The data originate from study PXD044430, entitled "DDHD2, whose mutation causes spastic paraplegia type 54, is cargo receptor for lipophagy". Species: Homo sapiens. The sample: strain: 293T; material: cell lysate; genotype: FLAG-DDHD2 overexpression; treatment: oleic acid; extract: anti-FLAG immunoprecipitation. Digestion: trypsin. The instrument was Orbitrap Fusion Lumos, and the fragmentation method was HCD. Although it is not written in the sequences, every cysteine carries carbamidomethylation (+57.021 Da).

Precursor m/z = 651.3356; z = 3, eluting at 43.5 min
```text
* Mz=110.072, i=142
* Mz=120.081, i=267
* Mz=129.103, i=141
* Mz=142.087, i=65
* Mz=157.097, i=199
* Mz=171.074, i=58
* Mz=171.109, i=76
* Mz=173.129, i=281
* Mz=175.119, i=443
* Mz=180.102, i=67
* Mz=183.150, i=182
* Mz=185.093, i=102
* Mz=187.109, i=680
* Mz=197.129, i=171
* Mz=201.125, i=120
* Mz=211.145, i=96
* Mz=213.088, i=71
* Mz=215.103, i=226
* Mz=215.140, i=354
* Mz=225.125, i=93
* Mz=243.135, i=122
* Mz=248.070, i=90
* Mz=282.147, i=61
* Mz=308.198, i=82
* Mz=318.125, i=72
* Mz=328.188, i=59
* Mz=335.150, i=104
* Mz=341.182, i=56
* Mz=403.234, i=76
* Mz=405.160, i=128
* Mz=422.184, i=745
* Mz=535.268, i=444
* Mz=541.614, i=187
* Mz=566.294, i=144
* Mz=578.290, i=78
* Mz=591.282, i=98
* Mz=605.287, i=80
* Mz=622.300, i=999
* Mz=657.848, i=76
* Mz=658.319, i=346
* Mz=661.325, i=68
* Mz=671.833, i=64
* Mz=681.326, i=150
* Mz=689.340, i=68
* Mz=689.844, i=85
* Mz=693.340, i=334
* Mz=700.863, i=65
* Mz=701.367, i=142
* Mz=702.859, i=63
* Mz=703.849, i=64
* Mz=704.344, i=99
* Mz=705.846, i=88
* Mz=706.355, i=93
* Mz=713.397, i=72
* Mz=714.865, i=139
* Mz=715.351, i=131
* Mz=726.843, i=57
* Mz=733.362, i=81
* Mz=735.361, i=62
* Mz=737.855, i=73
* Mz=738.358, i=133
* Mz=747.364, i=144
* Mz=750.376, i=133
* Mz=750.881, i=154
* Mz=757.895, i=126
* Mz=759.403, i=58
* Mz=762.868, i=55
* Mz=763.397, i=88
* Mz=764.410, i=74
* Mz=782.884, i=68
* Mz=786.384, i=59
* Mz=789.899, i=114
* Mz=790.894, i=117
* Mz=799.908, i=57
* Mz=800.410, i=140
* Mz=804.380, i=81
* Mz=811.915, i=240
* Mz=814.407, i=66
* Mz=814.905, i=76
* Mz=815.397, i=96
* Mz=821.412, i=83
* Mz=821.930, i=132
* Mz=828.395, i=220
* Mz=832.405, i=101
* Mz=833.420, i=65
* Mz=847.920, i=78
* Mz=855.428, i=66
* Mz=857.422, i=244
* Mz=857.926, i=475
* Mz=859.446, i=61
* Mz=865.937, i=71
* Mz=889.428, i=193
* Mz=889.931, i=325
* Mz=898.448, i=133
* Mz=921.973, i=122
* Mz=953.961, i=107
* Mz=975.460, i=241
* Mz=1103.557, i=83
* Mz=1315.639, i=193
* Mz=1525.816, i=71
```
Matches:
1. ELSPPLPDKFFDYIDR (99%)
PTMs: none
Formula: C92H134N20O27
Mass error: +6.3 ppm
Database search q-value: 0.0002
Protein's organism: Homo sapiens
Measured neutral mass: 1950.985 Da
Residues whose order the peaks leave open: E1-L2, P7-D8, I14-D15
Annotated peaks: immonium F 120.081 | y1 175.119 | a2 215.140 | b2-18 225.125 | b2 243.135 | SPP internal 282.147 | PPL internal 308.198 | PDK internal 341.182 | y3 403.234 | y13^3 541.614 | y4 566.294 | y10^2 658.319 | y5 681.326 | y11-18^2 705.846 | y11-17^2 706.355 | y11^2 714.865 | y12^2 763.397 | y13^2 811.915 | y6 828.395 | y14^2 855.428 | b15^2 889.428 | b15^2 iso1 889.931 | y7 975.460 | y8 1103.557 | y10 1315.639